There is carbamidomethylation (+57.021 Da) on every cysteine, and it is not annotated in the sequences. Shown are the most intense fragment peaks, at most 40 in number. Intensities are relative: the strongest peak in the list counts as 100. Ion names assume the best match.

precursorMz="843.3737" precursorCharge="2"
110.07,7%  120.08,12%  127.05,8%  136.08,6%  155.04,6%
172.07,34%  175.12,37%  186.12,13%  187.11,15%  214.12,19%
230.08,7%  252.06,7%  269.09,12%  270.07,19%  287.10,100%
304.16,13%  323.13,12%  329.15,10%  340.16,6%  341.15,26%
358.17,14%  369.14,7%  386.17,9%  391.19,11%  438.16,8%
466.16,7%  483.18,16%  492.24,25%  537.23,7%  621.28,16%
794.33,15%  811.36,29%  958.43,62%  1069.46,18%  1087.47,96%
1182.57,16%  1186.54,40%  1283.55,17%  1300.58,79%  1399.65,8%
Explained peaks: 175.12: y1 +R; 304.16: y2 +E; 391.19: y3 +S; 492.24: y4 +T; 621.28: y5 +E; 811.36: y6 +W[+3.9949]; 958.43: y7 +F; 1087.47: y8 +E; 1186.54: y9 +V; 1300.58: y10 +N; 1399.65: y11 +V; 172.07: b2 +GN; 287.10: b3 +D; 386.17: b4 +V; 794.33: y6-NH3; 1069.46: y8-H2O; 1283.55: y10-NH3; 155.04: b2-NH3; 269.09: b3-H2O; 270.07: b3-NH3; 369.14: b4-NH3; 483.18: b5-NH3; 358.17: a4; 186.12: internal VN-CO; 214.12: internal VN; 230.08: internal ND; 329.15: internal NDV; 120.08: immonium F
ID: GNDVNVEFW[+3.9949]ETSER, 90%
Theoretical neutral mass: 1684.7329 Da | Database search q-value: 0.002 | Order not shown by the fragments: G1-N2

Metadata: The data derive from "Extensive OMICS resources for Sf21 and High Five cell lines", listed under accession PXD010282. The study's record names Spodoptera frugiperda and Trichoplusia ni. Sample details: strain: Sf21; material: cells; extract: tryptic peptides, high pH reversed-phase prefractionated; method: MaxQuant Andromeda peak list, HCD FTMS. The peptides come from proteins digested with trypsin. The software merged each recognised isotope cluster into one peak at charge 1.